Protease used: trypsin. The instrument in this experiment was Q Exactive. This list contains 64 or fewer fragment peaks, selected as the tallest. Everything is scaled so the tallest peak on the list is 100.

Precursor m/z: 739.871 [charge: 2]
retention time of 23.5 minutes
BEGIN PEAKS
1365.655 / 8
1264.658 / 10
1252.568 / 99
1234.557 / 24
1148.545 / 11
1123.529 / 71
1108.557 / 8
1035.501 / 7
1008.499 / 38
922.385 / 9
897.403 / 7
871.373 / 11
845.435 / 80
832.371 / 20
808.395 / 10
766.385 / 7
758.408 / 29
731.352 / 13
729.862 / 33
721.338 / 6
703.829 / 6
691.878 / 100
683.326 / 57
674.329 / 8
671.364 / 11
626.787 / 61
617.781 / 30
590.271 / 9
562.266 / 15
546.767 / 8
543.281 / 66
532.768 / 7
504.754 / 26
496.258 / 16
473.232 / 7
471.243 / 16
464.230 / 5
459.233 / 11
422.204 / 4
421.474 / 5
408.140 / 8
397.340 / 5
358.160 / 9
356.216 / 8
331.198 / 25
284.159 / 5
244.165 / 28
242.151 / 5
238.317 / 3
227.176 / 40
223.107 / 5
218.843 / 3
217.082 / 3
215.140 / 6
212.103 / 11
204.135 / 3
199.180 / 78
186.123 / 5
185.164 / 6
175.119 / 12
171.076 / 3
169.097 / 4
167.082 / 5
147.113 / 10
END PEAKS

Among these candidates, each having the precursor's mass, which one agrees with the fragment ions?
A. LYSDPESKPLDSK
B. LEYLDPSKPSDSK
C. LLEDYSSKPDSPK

Option C. Matching the b and y ions to the spectrum gives 3 for A, 5 for B and 20 for C.

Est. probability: 99%
Fragment ions:
m/z 1252.568: y11
m/z 845.435: y8
m/z 199.180: a2
m/z 1123.529: y10
m/z 543.281: y5
m/z 626.787: y11(2+)
m/z 683.326: y12(2+)
m/z 227.176: b2
m/z 1008.499: y9
m/z 617.781: y11-18(2+)
m/z 758.408: y7
m/z 244.165: y2
m/z 504.754: y9(2+)
m/z 331.198: y3
m/z 1234.557: y11-18
m/z 471.243: b4
m/z 562.266: y10(2+)
m/z 731.352: parent-17(2+)
m/z 1148.545: b10
m/z 671.364: y6
m/z 147.113: y1
m/z 358.160: int LED
m/z 1365.655: y12
m/z 356.216: b3
m/z 674.329: y12-18(2+)
m/z 408.140: int EDY
m/z 721.338: b6